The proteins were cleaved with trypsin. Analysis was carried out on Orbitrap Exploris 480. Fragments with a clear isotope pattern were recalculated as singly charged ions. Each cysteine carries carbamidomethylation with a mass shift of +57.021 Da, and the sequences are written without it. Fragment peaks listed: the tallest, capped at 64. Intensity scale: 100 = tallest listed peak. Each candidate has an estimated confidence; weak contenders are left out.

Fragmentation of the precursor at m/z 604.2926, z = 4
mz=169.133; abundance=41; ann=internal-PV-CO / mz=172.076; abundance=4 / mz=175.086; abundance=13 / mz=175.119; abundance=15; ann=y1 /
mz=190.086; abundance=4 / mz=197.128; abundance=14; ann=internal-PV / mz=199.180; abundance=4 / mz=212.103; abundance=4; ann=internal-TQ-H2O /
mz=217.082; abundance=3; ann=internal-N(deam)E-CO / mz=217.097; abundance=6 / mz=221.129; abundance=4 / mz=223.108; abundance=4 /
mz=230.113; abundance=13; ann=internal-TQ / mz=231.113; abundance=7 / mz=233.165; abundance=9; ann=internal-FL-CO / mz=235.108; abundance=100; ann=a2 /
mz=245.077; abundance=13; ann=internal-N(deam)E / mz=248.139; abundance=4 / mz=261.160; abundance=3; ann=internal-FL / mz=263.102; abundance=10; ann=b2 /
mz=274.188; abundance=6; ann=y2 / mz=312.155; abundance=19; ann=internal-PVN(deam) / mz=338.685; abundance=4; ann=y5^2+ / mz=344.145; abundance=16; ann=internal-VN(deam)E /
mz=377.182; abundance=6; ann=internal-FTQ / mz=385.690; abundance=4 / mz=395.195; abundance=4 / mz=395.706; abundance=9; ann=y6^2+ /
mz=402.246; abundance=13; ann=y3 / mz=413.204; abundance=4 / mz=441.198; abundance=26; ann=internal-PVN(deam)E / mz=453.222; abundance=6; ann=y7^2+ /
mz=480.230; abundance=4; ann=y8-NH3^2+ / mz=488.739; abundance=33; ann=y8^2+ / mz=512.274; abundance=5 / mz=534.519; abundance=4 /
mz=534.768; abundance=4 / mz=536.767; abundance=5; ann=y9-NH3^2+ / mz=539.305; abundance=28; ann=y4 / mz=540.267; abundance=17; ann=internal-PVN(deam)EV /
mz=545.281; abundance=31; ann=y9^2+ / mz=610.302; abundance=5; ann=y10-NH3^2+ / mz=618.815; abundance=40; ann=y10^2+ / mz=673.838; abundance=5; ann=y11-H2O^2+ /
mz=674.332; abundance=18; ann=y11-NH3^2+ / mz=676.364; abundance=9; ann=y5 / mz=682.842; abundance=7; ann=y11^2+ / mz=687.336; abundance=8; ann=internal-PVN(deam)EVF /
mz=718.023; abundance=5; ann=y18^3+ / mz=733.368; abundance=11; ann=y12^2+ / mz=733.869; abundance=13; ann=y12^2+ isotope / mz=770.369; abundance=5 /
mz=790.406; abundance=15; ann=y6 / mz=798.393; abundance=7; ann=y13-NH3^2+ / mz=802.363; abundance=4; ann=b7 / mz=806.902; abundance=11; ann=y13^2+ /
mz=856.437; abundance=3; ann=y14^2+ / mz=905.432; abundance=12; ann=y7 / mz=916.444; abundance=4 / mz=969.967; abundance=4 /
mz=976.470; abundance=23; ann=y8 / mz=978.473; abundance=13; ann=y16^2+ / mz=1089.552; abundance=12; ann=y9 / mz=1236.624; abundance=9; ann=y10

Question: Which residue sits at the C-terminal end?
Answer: Arginine, R.

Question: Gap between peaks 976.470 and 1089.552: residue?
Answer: Gap: 113.082 | Match: leucine or isoleucine (L/I) | Residue mass: 113.084

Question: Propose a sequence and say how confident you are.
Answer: DFPVN(deam)EVFTQFLADNHHQVR [fairly confident]

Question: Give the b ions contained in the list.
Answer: b2 and b7.

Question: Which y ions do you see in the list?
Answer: y1, y2, y3, y4, y5, y6, y7, y8, y9, y10, y11, y12, y13, y14, y16 and y18.